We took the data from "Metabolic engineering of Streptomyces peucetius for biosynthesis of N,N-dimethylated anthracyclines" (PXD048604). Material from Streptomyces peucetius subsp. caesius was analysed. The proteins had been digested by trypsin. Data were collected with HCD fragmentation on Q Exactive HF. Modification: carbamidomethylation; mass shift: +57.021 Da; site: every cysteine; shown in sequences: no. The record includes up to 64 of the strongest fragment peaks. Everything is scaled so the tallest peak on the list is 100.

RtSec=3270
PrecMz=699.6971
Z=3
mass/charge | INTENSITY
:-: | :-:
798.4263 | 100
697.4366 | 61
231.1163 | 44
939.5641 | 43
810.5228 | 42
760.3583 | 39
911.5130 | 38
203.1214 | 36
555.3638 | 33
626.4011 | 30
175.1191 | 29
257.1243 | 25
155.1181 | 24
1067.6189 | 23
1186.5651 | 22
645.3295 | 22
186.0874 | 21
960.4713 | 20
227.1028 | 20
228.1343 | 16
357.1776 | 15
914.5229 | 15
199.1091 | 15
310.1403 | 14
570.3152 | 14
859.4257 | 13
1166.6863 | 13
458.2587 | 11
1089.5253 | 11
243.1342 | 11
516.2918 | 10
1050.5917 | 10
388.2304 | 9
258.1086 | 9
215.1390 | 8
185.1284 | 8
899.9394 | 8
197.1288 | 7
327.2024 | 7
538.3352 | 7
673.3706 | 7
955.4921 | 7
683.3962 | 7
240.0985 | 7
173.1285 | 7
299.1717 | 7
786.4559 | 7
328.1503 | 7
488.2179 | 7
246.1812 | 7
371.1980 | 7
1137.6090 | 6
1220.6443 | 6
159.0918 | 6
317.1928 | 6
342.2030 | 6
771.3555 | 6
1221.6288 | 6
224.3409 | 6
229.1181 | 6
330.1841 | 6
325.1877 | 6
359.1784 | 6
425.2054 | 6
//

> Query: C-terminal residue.
R (arginine).

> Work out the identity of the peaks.
y1 +R = 175.1191, y3 +AA = 317.1928, y4 +A = 388.2304, y5 +Q = 516.2918, y6 +E = 645.3295, y7 +D = 760.3583, y8 +V = 859.4257, y9 +T = 960.4713, y10 +E = 1089.5253, y11 +P = 1186.5651, b4++ = 229.1181, b5 +L = 570.3152, b6 +I = 683.3962, b6++ = 342.2030, b7 +D = 798.4263, b8 +L = 911.5130, b10 +PE = 1137.6090, y4-NH3 = 371.1980, b11-H2O = 1220.6443, b11-NH3 = 1221.6288, int(GGL) = 228.1343, int(PET-H2O) = 310.1403, int(PET) = 328.1503, immonium W = 159.0918

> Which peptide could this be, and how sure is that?
1) RWGGLIDLPETVDEQAAAR (99%)

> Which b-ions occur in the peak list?
b4, b5, b6, b7, b8 and b10.

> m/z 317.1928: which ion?
The peak at m/z 317.1928 is assigned to y3, which represents the last 3 residues (AAR), charge 1+.